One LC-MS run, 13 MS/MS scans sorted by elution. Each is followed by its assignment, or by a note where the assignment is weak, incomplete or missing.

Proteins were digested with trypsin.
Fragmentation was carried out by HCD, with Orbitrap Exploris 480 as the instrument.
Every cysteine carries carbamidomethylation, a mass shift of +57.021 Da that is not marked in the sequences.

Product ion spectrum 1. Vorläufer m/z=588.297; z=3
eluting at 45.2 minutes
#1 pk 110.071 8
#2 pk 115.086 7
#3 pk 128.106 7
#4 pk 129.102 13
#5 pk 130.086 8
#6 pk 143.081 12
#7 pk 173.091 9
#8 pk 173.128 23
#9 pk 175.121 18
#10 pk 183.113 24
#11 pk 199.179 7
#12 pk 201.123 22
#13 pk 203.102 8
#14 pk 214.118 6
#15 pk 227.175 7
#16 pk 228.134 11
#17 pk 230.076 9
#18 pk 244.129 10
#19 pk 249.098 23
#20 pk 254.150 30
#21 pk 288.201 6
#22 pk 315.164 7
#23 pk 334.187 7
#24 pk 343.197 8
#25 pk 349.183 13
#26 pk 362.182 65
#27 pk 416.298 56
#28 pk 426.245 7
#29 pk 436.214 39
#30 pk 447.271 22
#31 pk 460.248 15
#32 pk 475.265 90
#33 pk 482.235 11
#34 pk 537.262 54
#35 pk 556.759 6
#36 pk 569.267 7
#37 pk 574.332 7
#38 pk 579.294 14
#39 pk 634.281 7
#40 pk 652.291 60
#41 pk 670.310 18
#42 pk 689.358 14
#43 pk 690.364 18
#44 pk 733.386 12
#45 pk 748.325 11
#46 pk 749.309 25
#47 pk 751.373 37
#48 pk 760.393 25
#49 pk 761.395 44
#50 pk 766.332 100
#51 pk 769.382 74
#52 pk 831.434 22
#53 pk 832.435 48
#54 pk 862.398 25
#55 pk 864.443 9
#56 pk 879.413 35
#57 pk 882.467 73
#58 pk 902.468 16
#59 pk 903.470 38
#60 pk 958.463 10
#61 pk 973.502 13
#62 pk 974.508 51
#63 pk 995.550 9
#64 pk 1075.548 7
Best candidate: TTAAHSTVILNDTSSSR with an M+2 precursor, probability 99%
Matched peaks: 175.121 = y1, 349.183 = y3, 436.214 = y4, 537.262 = y5, 652.291 = y6, 766.332 = y7, 879.413 = y8, 203.102 = b2, 482.235 = b5, 569.267 = b6, 670.310 = b7, 769.382 = b8, 882.467 = b9, 995.550 = b10, 634.281 = y6-H2O, 748.325 = y7-H2O, 749.309 = y7-NH3, 751.373 = b8-H2O, 115.086 = int(AA-CO), 143.081 = int(AA), 173.091 = int(TA), 173.128 = int(TV-CO), 183.113 = int(TV-H2O), 199.179 = int(IL-CO), 201.123 = int(TV), 227.175 = int(IL), 228.134 = int(LN), 230.076 = int(ND), 244.129 = int(TAA), 110.071 = imm H

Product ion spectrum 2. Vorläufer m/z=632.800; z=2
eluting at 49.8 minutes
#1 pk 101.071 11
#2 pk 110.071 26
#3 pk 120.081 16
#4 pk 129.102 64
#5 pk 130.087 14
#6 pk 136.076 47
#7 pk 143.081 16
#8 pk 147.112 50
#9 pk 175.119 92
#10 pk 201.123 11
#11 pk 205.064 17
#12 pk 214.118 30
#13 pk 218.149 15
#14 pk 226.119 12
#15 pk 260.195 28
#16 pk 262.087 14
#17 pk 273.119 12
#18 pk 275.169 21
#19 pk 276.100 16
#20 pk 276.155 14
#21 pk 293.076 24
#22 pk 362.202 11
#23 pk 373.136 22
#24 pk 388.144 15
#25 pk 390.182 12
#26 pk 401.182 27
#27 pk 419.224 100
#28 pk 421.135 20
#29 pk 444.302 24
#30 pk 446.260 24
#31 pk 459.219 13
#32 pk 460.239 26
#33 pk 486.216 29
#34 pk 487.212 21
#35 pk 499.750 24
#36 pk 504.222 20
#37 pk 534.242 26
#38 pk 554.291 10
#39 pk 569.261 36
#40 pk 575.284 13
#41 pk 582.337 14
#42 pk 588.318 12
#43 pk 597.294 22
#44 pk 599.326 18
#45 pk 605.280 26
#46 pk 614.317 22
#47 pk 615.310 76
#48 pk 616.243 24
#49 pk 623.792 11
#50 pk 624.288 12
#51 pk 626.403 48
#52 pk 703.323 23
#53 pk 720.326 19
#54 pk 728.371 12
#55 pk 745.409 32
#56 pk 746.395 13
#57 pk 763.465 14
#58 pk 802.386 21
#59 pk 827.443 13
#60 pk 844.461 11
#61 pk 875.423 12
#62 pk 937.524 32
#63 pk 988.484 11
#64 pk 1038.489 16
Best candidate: M[+15.9949]GASVVGADPSEK with an M+1 precursor, probability 85%
Matched peaks: 147.112 = y1, 276.155 = y2, 460.239 = y4, 703.323 = y7, 802.386 = y8, 988.484 = y10, 205.064 = b2, 276.100 = b3, 129.102 = y1-H2O, 130.087 = y1-NH3, 554.291 = b7-CH4SO, 623.792 = parent-NH3++, 624.288 = parent-NH3++ 13C

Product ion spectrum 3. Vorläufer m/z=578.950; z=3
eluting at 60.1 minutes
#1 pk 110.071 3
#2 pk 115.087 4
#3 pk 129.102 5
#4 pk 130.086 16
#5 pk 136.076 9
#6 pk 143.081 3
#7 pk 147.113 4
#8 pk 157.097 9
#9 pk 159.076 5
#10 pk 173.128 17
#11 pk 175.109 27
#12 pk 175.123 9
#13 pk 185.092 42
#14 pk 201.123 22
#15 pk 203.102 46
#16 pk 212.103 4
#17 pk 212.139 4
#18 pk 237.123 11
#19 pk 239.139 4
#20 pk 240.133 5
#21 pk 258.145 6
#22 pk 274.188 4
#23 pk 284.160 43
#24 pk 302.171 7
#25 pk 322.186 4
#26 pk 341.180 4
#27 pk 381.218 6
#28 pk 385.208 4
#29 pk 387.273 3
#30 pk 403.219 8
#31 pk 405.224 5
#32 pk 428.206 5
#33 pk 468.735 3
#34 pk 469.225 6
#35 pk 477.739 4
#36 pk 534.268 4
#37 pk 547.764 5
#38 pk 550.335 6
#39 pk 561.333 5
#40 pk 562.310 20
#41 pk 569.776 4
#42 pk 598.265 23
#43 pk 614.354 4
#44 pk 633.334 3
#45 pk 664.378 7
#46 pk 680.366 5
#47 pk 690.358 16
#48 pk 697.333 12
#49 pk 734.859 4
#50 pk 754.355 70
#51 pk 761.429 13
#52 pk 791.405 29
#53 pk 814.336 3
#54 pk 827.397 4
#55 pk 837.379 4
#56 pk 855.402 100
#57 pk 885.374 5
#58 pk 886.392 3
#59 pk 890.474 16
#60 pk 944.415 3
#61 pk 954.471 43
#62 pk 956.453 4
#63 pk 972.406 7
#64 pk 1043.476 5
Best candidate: TYYRDDASPNYIVR with an M+2 precursor, probability 90%
Matched peaks: 274.188 = y2, 387.273 = y3, 550.335 = y4, 664.378 = y5, 761.429 = y6, 381.218 = y6++, 734.859 = y12++, 814.336 = b6, 885.374 = b7, 972.406 = b8, 237.123 = a2, 944.415 = a8, 136.076 = imm Y

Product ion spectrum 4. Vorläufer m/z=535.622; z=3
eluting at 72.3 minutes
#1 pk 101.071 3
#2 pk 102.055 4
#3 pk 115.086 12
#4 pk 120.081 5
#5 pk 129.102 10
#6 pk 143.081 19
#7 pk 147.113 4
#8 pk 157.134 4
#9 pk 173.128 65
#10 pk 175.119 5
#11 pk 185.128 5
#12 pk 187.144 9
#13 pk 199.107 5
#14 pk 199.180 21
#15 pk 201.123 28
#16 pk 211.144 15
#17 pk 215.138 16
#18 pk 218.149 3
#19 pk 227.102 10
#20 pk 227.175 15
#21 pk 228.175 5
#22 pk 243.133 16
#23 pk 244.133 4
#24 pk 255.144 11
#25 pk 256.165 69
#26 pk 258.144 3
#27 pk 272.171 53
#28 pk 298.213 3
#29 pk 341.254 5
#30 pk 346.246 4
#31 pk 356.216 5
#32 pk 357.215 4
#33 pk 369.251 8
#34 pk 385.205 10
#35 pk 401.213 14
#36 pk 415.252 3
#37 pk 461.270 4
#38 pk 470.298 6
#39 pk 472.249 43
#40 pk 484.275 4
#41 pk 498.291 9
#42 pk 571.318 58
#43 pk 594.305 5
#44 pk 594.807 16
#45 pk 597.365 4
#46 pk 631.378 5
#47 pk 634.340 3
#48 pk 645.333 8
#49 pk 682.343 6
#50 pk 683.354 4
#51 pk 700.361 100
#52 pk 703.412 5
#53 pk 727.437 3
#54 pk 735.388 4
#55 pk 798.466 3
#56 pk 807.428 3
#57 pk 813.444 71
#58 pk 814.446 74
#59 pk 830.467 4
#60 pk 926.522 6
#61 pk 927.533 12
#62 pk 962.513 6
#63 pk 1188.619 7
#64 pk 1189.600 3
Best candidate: SLITPEMQAAVDKAK with an M+3 precursor, probability 70% or SLITPEMQ[+0.9840]AAVDKAK with an M+2 precursor, probability 15%
Either deamidation, or the instrument picked a heavier isotope.
Matched peaks under the best match: 147.113 = y1, 218.149 = y2, 346.246 = y3, 461.270 = y4, 631.378 = y6, 830.467 = y8, 594.305 = y11++, 201.123 = b2, 415.252 = b4, 129.102 = y1-H2O, 813.444 = y8-NH3, 472.249 = y9-H2O++, 173.128 = a2, 101.071 = imm Q, 102.055 = imm E, 594.807 = y11++ 13C, 814.446 = y8-NH3 13C

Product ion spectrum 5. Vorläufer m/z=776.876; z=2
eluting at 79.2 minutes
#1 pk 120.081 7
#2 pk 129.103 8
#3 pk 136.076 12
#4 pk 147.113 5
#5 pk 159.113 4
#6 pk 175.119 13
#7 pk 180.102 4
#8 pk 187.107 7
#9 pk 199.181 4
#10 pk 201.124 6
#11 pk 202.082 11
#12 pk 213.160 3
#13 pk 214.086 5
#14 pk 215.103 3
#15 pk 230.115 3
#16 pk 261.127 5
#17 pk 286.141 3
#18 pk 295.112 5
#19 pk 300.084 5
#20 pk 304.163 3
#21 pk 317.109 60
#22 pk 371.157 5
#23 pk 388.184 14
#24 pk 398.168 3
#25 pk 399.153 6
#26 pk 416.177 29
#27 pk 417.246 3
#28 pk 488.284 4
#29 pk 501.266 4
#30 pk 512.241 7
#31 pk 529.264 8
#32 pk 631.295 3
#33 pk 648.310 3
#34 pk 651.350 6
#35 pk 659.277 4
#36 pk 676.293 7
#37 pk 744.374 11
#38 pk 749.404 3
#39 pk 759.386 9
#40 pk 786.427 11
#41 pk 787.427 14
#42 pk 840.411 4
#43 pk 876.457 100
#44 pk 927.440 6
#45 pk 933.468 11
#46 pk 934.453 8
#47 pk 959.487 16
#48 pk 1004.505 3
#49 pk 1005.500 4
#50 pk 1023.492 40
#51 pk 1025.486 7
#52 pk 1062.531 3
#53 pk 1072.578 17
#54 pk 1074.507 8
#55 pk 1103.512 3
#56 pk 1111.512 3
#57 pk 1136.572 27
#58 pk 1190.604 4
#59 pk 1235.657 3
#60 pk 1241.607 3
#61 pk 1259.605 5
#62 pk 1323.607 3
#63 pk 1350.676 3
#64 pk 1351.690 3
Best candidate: SNDVIM[+15.9949]PQYALER with an M+1 precursor, probability 85% or NSDVIM[+15.9949]PQYALER with an M+1 precursor, probability 15%
More than one sequence is compatible with the scan.
Matched peaks under the best match: 175.119 = y1, 304.163 = y2, 417.246 = y3, 488.284 = y4, 651.350 = y5, 876.457 = y7, 1023.492 = y8, 512.241 = y8++, 1136.572 = y9, 1235.657 = y10, 1350.676 = y11, 202.082 = b2, 317.109 = b3, 416.177 = b4, 529.264 = b5, 676.293 = b6, 1005.500 = y8-H2O, 1072.578 = y9-CH4SO, 300.084 = b3-NH3, 398.168 = b4-H2O, 399.153 = b4-NH3, 659.277 = b6-NH3, 388.184 = a4, 501.266 = a5, 744.374 = parent-CH4SO++, 187.107 = int(DV-CO), 213.160 = int(VI), 215.103 = int(DV), 261.127 = int(IM[+15.9949]), 136.076 = imm Y, 1351.690 = y11 13C

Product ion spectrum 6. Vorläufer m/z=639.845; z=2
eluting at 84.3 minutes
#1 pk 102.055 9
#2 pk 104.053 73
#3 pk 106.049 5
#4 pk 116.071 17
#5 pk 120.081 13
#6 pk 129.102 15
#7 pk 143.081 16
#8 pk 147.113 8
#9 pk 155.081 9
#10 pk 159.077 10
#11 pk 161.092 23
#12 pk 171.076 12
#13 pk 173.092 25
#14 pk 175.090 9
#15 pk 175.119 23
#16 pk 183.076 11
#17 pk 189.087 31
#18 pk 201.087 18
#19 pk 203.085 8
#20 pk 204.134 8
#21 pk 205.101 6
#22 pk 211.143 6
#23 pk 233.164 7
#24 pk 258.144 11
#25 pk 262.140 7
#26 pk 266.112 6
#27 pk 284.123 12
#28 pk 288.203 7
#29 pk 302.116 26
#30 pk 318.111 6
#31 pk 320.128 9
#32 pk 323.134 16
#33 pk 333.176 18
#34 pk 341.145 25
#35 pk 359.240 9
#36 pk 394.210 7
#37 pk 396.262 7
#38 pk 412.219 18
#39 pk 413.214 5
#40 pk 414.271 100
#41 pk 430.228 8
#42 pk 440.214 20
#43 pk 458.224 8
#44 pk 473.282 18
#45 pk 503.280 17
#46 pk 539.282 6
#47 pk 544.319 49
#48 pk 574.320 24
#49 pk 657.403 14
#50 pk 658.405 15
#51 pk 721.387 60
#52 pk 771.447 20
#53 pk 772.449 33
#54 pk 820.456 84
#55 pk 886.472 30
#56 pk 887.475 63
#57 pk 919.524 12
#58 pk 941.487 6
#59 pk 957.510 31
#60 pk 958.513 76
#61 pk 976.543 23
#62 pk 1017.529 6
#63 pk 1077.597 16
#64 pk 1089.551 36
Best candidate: EATGVVFAGIADK with an M+1 precursor, probability 99%
Matched peaks: 147.113 = y1, 262.140 = y2, 333.176 = y3, 503.280 = y5, 574.320 = y6, 721.387 = y7, 820.456 = y8, 919.524 = y9, 976.543 = y10, 1077.597 = y11, 201.087 = b2, 458.224 = b5, 129.102 = y1-H2O, 183.076 = b2-H2O, 284.123 = b3-H2O, 341.145 = b4-H2O, 440.214 = b5-H2O, 539.282 = b6-H2O, 102.055 = a1, 173.092 = a2, 430.228 = a5, 258.144 = int(TGV), 120.081 = imm F

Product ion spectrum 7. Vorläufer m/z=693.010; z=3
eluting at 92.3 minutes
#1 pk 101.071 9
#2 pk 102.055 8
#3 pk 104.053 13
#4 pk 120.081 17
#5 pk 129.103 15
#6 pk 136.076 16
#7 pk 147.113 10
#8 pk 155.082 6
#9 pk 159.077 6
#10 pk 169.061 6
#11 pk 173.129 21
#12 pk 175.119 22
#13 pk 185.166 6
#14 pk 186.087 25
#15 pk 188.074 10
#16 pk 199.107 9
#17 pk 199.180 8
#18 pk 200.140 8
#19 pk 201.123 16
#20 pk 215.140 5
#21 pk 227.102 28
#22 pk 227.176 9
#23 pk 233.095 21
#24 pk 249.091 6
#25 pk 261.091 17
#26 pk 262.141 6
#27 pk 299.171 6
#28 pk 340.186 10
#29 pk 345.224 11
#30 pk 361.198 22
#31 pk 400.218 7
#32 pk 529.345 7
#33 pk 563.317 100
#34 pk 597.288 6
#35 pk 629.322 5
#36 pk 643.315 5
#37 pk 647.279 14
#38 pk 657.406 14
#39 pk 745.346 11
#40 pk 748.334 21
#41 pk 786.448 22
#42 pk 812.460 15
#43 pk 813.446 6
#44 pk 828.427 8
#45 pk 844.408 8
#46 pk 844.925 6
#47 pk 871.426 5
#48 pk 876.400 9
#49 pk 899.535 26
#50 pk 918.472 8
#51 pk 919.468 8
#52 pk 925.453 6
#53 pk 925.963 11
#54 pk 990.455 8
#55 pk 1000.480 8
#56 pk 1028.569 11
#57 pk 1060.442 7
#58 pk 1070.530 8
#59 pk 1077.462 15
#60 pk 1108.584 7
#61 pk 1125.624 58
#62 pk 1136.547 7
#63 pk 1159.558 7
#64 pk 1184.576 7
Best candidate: ANLTQTVASISNQTNGDWR with an M+1 precursor, probability 99%
Matched peaks: 175.119 = y1, 361.198 = y2, 647.279 = y5, 748.334 = y6, 876.400 = y7, 990.455 = y8, 1077.462 = y9, 186.087 = b2, 299.171 = b3, 400.218 = b4, 629.322 = b6, 1060.442 = y9-NH3, 169.061 = b2-NH3, 101.071 = imm Q

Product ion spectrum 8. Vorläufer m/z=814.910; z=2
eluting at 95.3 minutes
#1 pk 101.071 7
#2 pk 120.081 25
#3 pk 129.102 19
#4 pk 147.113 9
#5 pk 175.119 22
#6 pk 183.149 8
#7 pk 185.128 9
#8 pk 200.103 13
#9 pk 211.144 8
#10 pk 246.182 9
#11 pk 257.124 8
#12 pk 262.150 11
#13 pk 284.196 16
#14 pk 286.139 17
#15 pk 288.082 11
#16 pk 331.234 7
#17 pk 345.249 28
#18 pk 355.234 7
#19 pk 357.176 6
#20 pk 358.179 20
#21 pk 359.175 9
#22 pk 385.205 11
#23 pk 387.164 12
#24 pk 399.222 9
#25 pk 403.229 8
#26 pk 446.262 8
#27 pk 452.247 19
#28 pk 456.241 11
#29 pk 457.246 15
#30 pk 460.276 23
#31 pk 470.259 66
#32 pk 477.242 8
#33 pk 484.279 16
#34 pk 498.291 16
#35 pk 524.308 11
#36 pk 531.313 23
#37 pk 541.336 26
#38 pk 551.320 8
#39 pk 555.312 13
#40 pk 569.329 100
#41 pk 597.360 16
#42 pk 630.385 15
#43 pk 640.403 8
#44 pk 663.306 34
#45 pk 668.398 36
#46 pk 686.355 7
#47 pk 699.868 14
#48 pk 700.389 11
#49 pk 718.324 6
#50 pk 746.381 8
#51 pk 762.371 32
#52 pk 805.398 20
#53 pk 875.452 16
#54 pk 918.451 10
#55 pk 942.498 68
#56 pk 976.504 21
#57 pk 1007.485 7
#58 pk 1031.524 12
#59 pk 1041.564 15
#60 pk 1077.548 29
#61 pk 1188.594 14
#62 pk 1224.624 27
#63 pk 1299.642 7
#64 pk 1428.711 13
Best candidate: QAGFFTTIVGESSQR with an M+1 precursor, probability 99%
Matched peaks: 175.119 = y1, 477.242 = y4, 663.306 = y6, 762.371 = y7, 875.452 = y8, 976.504 = y9, 1077.548 = y10, 1224.624 = y11, 686.355 = y12++, 1428.711 = y13, 200.103 = b2, 257.124 = b3, 387.164 = b4-NH3, 101.071 = a1, 805.398 = parent-H2O++, 286.139 = int(VGE), 399.222 = int(IVGE), 120.081 = imm F

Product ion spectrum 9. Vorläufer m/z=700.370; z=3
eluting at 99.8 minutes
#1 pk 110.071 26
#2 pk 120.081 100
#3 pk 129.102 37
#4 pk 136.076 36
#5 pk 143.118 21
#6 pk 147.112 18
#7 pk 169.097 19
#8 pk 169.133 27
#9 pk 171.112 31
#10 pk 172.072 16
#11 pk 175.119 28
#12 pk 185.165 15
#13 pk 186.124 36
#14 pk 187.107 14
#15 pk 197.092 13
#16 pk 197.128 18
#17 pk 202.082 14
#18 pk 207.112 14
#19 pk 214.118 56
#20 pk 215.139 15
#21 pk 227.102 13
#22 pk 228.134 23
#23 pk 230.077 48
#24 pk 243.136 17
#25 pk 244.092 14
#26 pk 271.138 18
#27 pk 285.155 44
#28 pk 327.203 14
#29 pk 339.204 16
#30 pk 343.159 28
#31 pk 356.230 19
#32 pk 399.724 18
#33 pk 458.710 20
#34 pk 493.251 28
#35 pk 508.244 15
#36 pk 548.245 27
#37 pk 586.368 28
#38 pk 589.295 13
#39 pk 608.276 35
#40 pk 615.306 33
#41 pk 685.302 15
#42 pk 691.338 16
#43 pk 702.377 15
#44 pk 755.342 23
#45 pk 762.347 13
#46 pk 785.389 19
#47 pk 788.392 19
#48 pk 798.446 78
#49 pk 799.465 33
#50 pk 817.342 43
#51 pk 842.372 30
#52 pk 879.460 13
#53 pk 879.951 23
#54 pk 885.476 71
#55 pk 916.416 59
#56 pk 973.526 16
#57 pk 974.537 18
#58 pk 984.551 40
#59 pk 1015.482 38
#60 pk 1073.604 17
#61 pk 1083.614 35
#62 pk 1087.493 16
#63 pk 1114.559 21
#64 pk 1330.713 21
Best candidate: SHYDLSNVVVVSPDVGGVVR with an M+1 precursor, probability 90%
Matched peaks: 175.119 = y1, 586.368 = y6, 798.446 = y8, 399.724 = y8++, 885.476 = y9, 984.551 = y10, 1083.614 = y11, 817.342 = b7, 916.416 = b8, 458.710 = b8++, 1015.482 = b9, 508.244 = b9++, 1114.559 = b10, 356.230 = y3-NH3, 685.302 = b6-H2O, 214.118 = int(VGG), 110.071 = imm H, 136.076 = imm Y

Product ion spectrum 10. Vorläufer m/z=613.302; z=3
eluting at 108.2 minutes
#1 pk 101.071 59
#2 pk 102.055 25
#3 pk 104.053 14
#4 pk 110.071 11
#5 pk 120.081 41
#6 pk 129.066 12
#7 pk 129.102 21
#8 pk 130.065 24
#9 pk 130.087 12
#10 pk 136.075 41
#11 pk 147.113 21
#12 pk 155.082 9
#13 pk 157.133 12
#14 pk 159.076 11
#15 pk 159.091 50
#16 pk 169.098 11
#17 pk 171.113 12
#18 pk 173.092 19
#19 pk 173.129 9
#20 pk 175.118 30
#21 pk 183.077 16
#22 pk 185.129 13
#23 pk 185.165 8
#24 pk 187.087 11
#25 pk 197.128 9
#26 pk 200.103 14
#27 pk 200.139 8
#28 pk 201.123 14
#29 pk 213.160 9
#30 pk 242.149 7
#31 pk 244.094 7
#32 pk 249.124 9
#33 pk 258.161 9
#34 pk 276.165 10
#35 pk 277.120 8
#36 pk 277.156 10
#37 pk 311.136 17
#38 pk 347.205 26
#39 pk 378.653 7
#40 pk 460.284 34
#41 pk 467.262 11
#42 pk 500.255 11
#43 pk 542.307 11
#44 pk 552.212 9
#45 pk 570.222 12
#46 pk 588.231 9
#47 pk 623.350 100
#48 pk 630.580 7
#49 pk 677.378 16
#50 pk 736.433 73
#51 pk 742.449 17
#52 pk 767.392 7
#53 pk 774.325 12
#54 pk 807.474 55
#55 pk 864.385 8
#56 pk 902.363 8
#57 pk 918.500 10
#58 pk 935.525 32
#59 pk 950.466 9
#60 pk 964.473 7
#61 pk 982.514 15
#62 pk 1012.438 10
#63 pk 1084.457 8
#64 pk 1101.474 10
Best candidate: EAQDSGWQQAIYLATR with an M+1 precursor, probability 99%
Matched peaks: 175.118 = y1, 276.165 = y2, 347.205 = y3, 460.284 = y4, 623.350 = y5, 736.433 = y6, 807.474 = y7, 935.525 = y8, 588.231 = b6, 902.363 = b8, 1101.474 = b10, 258.161 = y2-H2O, 918.500 = y8-NH3, 183.077 = b2-H2O, 311.136 = b3-H2O, 570.222 = b6-H2O, 102.055 = a1, 173.092 = a2, 157.133 = int(AI-CO), 185.129 = int(AI), 200.103 = int(AQ), 244.094 = int(QD), 277.156 = int(IY), 101.071 = imm Q, 136.075 = imm Y, 159.091 = imm W

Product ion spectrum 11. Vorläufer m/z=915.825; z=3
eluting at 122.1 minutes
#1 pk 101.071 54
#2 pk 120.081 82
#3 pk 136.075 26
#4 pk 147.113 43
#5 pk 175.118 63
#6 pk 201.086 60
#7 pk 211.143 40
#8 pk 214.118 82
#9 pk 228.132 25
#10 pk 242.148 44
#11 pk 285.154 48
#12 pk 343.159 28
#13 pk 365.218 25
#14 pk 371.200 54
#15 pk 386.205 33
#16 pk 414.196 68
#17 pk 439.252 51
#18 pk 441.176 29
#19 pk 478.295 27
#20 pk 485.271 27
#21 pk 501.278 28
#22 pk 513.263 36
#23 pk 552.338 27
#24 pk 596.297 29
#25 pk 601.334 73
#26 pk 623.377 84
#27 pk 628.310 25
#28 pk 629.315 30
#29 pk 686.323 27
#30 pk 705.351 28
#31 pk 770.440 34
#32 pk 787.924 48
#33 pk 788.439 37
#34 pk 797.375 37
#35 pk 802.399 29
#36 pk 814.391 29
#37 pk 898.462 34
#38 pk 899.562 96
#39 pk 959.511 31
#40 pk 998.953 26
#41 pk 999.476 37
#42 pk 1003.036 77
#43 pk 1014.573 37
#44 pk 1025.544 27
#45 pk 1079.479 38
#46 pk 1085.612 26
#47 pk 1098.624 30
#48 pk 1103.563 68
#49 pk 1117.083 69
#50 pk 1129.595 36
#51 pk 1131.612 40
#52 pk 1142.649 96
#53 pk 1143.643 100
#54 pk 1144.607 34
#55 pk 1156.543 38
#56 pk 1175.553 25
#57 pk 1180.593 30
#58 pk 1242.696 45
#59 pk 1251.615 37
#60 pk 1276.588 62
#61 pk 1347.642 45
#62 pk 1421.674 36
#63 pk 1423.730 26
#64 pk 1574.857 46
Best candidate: AGVTAAFSGPVDTVASAVGADPSTQILLK with an M+2 precursor, probability 90%
Matched peaks: 147.113 = y1, 1014.573 = y9, 1085.612 = y10, 228.132 = b3, 705.351 = b8, 1156.543 = b13-H2O, 101.071 = a2, 120.081 = imm F
Looks chimeric with: GGVAEVDISTLEPLLAHQLAEQALDR/3 at m/z 915.82, with 175.118 = y1, 214.118 = b3, 285.154 = b4, 414.196 = b5, 513.263 = b6, 802.399 = y7, 1180.593 = y10, 1574.857 = y14

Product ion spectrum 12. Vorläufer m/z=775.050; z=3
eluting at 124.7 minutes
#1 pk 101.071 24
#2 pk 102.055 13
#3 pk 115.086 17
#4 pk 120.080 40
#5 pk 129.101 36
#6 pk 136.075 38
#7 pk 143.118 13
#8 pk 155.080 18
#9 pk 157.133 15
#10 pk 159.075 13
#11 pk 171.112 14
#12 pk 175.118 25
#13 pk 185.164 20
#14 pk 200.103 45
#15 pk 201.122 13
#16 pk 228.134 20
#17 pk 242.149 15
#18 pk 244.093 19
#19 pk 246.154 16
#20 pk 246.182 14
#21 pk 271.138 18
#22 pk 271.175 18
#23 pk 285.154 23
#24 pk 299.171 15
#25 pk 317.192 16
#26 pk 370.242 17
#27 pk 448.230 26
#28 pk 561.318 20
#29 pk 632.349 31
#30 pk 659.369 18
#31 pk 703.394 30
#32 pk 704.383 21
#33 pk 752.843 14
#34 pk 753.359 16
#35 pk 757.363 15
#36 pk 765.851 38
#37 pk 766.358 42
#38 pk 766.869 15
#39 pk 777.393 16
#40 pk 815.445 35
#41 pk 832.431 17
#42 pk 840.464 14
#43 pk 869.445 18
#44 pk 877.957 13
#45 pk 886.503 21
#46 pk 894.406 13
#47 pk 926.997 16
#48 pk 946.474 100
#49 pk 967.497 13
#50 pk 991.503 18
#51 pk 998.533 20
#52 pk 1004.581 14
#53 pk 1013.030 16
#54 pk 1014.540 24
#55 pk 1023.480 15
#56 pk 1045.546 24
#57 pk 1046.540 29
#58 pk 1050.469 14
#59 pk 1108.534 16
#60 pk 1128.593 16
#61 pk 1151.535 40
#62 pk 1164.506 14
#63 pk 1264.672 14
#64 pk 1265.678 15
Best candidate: GTPGFSGADLM[+15.9949]NLVNEAALMAAR with an M+1 precursor, probability 95%
Matched peaks: 175.118 = y1, 246.154 = y2, 317.192 = y3, 448.230 = y4, 561.318 = y5, 632.349 = y6, 703.394 = y7, 832.431 = y8, 946.474 = y9, 1045.546 = y10, 159.075 = b2, 1050.469 = b11, 1164.506 = b12, 228.134 = a3, 244.093 = int(GAD), 102.055 = imm E, 120.080 = imm F, 1046.540 = y10 13C

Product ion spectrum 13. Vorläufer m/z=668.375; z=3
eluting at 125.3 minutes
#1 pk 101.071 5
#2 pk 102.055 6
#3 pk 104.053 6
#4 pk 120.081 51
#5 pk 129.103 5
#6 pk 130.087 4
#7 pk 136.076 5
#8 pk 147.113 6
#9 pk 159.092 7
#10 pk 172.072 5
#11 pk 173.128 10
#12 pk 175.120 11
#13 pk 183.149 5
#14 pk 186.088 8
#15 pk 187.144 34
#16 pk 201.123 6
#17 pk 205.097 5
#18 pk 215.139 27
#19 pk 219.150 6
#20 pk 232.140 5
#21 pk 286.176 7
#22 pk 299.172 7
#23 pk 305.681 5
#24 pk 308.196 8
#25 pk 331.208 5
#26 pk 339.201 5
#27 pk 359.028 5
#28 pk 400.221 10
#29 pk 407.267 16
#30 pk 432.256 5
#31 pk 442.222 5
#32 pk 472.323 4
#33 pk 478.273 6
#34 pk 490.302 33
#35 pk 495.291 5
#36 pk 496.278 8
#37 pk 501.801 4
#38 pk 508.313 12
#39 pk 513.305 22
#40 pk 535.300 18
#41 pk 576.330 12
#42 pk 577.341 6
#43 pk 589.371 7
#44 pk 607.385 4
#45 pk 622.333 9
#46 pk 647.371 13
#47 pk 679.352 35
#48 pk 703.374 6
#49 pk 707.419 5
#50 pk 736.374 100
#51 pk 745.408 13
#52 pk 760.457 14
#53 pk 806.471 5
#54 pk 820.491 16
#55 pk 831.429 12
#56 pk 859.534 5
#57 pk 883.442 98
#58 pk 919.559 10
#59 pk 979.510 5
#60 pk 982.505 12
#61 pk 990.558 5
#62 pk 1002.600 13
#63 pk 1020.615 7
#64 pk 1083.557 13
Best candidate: TLANLPPLVTVFGGSGFVGR with an M+1 precursor, probability 99%
Matched peaks: 175.120 = y1, 232.140 = y2, 331.208 = y3, 478.273 = y4, 535.300 = y5, 622.333 = y6, 679.352 = y7, 736.374 = y8, 883.442 = y9, 442.222 = y9++, 982.505 = y10, 1083.557 = y11, 745.408 = y15++, 215.139 = b2, 286.176 = b3, 400.221 = b4, 513.305 = b5, 707.419 = b7, 820.491 = b8, 919.559 = b9, 1020.615 = b10, 495.291 = b5-H2O, 496.278 = b5-NH3, 1002.600 = b10-H2O, 187.144 = a2, 173.128 = int(VT-CO), 186.088 = int(AN), 201.123 = int(VT), 205.097 = int(FG), 299.172 = int(LAN), 308.196 = int(LPP), 407.267 = int(PPLV), 508.313 = int(PPLVT), 607.385 = int(PPLVTV), 120.081 = imm F